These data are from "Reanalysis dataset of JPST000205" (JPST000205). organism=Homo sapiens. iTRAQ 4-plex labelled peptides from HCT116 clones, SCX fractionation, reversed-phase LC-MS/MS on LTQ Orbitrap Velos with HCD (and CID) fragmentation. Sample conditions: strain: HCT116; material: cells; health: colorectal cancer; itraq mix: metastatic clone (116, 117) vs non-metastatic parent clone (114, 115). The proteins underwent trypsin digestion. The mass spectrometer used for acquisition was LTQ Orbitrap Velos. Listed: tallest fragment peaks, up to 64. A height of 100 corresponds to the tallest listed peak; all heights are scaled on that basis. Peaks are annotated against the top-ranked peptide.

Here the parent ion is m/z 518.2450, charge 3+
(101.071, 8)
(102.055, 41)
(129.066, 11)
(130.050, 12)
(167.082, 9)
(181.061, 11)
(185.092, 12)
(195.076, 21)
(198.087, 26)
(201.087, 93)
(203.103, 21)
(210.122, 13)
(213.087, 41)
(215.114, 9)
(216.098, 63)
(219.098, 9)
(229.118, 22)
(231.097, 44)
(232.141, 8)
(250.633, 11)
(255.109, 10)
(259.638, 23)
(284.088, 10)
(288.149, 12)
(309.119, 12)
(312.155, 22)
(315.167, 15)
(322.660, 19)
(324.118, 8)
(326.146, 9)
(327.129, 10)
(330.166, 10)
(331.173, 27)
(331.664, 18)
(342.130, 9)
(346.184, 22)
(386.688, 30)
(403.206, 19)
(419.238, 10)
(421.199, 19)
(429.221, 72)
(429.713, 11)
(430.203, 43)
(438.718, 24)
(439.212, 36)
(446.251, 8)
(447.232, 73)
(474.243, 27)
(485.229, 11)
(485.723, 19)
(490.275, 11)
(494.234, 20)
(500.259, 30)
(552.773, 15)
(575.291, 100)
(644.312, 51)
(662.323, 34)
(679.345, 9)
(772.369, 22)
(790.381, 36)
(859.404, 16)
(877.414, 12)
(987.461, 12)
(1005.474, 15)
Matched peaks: 219.098 = y2 +EA | 232.141 = b1 +[+144.1021]-S | 346.184 = b2 +N | 447.232 = b3 +T | 575.291 = b5 +AG | 662.323 = b6 +S | 790.381 = b7 +Q | 877.414 = b8 +S | 1005.474 = b9 +Q | 201.087 = y2-H2O | 429.221 = b3-H2O | 430.203 = b3-NH3 | 500.259 = b4-H2O | 644.312 = b6-H2O | 772.369 = b7-H2O | 859.404 = b8-H2O | 987.461 = b9-H2O | 419.238 = a3 | 129.066 = AG internal | 198.087 = NT-H2O internal | 203.103 = ET-CO internal | 213.087 = ET-H2O internal | 216.098 = NT internal | 229.118 = VE internal | 231.097 = ET internal | 312.155 = VET-H2O internal | 315.167 = SQV internal | 330.166 = VET internal | 101.071 = immonium Q | 102.055 = immonium E
Match: [+144.1021]-SNTAGSQSQVETEA
Chance of being right: 99%
PTMs: an iTRAQ 4-plex tag on the N-terminus | Calculated monoisotopic mass: 1551.7134 Da | Error: -0.2 ppm | Backbone bonds with an ion: 9 of 13 | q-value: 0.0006 | Protein match: Peptidyl-prolyl cis-trans isomerase FKBP4 (FKBP4, Q02790) | Taxon: Homo sapiens | Precursor neutral mass: 1551.713 Da